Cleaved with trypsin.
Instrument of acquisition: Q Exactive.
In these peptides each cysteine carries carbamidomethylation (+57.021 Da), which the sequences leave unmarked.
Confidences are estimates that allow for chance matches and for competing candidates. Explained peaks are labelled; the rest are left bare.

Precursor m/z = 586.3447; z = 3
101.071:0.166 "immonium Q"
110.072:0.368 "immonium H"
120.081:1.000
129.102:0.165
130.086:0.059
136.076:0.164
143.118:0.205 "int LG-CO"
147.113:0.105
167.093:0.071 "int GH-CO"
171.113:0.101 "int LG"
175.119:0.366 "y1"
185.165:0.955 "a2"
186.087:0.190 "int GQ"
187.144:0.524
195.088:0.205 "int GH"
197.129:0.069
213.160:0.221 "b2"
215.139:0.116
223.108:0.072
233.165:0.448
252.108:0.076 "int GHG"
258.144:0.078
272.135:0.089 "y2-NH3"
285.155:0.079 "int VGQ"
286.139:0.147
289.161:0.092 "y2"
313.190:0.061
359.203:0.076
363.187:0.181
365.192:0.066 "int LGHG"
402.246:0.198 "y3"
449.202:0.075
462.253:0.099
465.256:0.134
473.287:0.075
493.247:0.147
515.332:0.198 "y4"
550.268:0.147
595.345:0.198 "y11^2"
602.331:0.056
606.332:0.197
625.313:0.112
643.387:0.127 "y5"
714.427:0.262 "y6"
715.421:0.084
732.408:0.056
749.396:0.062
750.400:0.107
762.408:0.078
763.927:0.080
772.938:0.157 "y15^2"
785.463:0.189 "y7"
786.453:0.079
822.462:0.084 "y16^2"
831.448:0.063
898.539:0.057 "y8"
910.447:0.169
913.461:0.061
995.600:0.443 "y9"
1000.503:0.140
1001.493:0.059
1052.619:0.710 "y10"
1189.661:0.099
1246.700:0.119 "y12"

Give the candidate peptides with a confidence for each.
IVGQLGHGPLAAQLINR - 99%

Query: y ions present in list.
y1, y2, y3, y4, y5, y6, y7, y8, y9, y10, y11, y12, y15 and y16.

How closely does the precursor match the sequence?
The calculated m/z equals 586.3442; accordingly, the error equals +0.8 ppm.

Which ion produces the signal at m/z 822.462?
m/z 822.462 is assigned as y16^2, that is, the last 16 residues (VGQLGHGPLAAQLINR), charge 2+.